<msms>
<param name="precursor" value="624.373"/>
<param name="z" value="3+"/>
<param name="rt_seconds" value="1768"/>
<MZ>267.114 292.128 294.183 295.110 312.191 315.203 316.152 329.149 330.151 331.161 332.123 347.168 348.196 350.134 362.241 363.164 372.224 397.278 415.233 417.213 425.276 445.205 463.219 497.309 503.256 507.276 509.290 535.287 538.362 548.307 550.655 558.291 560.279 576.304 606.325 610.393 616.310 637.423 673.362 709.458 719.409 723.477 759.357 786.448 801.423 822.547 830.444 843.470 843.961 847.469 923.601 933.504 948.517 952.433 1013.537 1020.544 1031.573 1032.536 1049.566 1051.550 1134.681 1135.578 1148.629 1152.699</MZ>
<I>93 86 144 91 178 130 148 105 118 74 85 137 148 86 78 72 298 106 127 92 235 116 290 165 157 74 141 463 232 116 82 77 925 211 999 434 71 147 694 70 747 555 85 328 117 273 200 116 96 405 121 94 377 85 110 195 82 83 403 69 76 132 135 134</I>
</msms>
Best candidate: GKPTLIIVTTQIAYGAPK
ID confidence: secure, 99%
PTMs: none
Chemical formula: C87H147N21O24
Matched intensity: 54%
Organism: Myxococcus xanthus
Residues whose order the peaks leave open: G1-L5, A16-K18
Peak annotations:
| m/z | ion |
|---|---|
| 315.203 | y3 |
| 372.224 | y4 |
| 535.287 | y5 |
| 606.325 | y6 |
| 719.409 | y7 |
| 847.469 | y8 |
| 948.517 | y9 |
| 1049.566 | y10 |
| 1148.629 | y11 |
| 497.309 | b5 |
| 610.393 | b6 |
| 723.477 | b7 |
| 362.241 | b7(2+) |
| 822.547 | b8 |
| 923.601 | b9 |
| 1152.699 | b11 |
| 830.444 | y8-17 |
| 1032.536 | y10-17 |
| 1134.681 | b11-18 |
| 292.128 | int(AYG) |
| 294.183 | int(PTL-18) |
| 312.191 | int(PTL) |
| 331.161 | int(TTQ) |
| 363.164 | int(AYGA) |
| 425.276 | int(PTLI) |
| 538.362 | int(PTLII) |

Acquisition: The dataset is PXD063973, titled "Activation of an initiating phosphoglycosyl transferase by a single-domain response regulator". In terms of species, the sample is from Myxococcus xanthus DK 1622. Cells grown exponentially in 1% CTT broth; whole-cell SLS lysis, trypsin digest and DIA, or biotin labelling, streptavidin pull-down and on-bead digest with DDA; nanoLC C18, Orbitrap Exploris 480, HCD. Sample conditions: strain: DK1622 background; material: cells. Peptides were generated by digestion with trypsin. Data were collected with HCD fragmentation on Orbitrap Exploris 480.